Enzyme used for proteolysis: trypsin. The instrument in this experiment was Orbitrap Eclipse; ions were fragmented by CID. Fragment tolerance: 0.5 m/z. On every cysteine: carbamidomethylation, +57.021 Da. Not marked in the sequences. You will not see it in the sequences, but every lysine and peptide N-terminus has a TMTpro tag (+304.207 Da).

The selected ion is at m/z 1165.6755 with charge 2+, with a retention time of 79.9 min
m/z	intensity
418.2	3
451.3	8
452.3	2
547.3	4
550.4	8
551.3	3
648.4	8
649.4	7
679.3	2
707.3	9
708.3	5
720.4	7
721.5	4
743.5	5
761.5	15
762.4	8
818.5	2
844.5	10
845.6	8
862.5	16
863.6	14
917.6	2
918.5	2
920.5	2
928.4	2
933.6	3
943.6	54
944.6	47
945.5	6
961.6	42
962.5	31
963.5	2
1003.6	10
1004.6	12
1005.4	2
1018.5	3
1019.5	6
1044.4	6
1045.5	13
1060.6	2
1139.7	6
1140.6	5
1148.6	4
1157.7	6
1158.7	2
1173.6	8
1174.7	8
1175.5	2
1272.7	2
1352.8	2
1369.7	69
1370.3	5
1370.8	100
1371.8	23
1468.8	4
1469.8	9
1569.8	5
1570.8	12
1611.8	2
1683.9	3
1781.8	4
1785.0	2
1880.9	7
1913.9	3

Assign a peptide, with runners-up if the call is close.
IETITVPDPGPGEAVVK
Reliability: 99%

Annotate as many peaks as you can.
451.3  y1+
550.4  y2+
720.4  y4+
1003.6  y7+
1060.6  y8+
1157.7  y9+
1272.7  y10+
1369.7  y11+
1468.8  y12+
1569.8  y13+
418.2  b1+
547.3  b2+
648.4  b3+
761.5  b4+
862.5  b5+
961.6  b6+
1173.6  b8+
1139.7  y9-H2O+
1352.8  y11-NH3+
743.5  b4-H2O+
844.5  b5-H2O+
943.6  b6-H2O+
933.6  a6+
452.3  y1+ isotope
551.3  y2+ isotope
721.5  y4+ isotope
762.4  b4+ isotope
962.5  b6+ isotope
1158.7  y9+ isotope

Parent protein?
Formaldehyde dehydrogenase MscR, NAD/mycothiol-dependent / S-nitrosomycothiol reductase MscR (KY5_7790, A0A291QMM6), residues 19 to 35.